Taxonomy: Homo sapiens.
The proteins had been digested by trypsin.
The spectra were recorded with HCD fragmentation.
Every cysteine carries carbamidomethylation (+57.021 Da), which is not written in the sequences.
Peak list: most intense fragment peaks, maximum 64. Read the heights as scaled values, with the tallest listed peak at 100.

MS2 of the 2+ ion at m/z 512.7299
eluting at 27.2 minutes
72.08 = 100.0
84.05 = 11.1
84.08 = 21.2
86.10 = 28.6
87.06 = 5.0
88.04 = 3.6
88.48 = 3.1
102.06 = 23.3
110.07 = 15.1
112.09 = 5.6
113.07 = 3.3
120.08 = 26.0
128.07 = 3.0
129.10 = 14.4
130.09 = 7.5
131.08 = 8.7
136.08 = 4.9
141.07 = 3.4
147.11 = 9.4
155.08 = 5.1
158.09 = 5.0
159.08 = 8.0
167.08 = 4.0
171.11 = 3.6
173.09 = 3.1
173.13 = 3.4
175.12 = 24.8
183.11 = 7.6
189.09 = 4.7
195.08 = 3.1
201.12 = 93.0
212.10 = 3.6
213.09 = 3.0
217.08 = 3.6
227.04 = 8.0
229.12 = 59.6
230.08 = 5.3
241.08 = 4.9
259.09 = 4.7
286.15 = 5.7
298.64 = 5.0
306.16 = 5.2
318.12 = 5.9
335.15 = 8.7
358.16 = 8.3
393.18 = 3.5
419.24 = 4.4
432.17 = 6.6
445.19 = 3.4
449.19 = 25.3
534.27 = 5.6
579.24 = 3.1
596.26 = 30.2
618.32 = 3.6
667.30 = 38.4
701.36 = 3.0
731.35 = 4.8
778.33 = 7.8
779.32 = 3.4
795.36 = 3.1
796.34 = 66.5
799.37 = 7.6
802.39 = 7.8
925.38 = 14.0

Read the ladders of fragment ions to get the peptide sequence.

The precursor appears at m/z 512.7299 with charge 2+; its neutral mass is 1023.445 Da.

From a start of water plus a proton (19.018), the y ions read from the C-terminal end:
y1 175.12: +156.10 = R
y2 335.15: +160.03 = C(+57.02)
y3 449.19: +114.04 = N
y4 596.26: +147.07 = F
y5 667.30: +71.04 = A
y6 796.34: +129.04 = E
y7 925.38: +129.04 = E
Last y -> MH+ (whole peptide): 99.07 = V

With a proton (1.007) as the starting point, the b ladder from the N-terminus reads:
b2 229.12: +228.11 = maybe D + L/I, or E + V, or M + P; order not shown
b3 358.16: +129.04 = E

Match = VEEAFNCR, mass (calc.) = 1023.444 Da.

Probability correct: 99%
Fragment annotation:
y(1): 175.12
y(2): 335.15
y(3): 449.19
y(4): 596.26
y(4)^2: 298.64
y(5): 667.30
y(6): 796.34
y(7): 925.38
b(2): 229.12
b(3): 358.16
y(1)-NH3: 158.09
y(2)-NH3: 318.12
y(3)-NH3: 432.17
y(4)-NH3: 579.24
y(6)-H2O: 778.33
y(6)-NH3: 779.32
a(2): 201.12
internal EE-H2O: 241.08
internal EE: 259.09
immonium V: 72.08
immonium E-H2O: 84.05
immonium N: 87.06
immonium E: 102.06
immonium R-NH3: 112.09
immonium F: 120.08